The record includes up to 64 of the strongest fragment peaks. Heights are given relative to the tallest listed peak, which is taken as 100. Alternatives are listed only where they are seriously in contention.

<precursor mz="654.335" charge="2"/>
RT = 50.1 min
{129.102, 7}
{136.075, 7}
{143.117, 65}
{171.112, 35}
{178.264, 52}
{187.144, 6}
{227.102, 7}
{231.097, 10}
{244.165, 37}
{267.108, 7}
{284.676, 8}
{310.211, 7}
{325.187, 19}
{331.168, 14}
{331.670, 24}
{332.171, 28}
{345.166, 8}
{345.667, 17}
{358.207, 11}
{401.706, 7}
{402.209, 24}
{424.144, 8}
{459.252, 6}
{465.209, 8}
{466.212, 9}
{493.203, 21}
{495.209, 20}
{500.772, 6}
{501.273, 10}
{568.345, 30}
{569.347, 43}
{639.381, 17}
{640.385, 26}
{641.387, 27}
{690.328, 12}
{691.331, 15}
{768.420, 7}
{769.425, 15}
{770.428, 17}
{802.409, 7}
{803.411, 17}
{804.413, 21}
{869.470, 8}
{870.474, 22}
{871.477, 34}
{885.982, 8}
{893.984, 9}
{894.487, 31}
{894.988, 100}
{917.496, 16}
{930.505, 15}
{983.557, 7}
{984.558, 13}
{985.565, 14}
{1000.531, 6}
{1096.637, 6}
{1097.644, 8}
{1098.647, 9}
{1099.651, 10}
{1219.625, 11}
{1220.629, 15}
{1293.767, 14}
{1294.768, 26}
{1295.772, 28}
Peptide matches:
1. ITEYLC(+71.04)EPLR [0.35]
Peaks accounted for: 136.075 imm Y | 187.144 a2

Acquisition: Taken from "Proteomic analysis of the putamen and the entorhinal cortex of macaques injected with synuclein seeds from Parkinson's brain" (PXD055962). Experimental condition: organism: Papio (baboon). For digestion, trypsin was used. Spectra were acquired by HCD fragmentation; the instrument was Orbitrap Fusion Lumos.